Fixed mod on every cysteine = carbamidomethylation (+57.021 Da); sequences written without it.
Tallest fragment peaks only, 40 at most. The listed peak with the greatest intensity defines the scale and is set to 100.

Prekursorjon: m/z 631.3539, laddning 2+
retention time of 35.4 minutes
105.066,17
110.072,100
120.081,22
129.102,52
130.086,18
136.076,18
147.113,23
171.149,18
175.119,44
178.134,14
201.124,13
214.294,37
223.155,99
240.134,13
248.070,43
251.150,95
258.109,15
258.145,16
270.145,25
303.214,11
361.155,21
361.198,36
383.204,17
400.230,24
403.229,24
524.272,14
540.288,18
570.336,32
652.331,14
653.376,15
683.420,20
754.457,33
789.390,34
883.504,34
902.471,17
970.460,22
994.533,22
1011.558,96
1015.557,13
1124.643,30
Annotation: 110.072: imm H, 175.119: y1, 223.155: a2, 251.150: b2, 258.109: QE internal, 361.198: b3-H2O, 383.204: y4-NH3, 400.230: y4, 570.336: y6, 683.420: y7, 754.457: y8, 883.504: y9, 994.533: y10-NH3, 1011.558: y10, 1124.643: y11
First choice: HLQEALGLPAGR
Probability: 99%
Not ruled out: none found
Modified residues: none
Formula: C55H92N18O16
Calculated monoisotopic mass: 1260.6939 Da
Mass error: -0.5 ppm
Bonds covered: 8 of 11
From protein: C-type lectin domain family 11 member A (CLEC11A, Q9Y240)
Residues: 50-61
Taxon: Homo sapiens
Observed mass: 1260.693 Da
Another precursor seems to contribute: SCLLHQFTEK, charge 2, m/z 631.81; its peaks: 147.113: y1, 248.070: b2, 361.155: b3, 524.272: y4, 652.331: y5, 789.390: y6, 902.471: y7, 1015.557: y8

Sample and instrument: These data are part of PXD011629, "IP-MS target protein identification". Digest: trypsin. How were the ions fragmented? By HCD.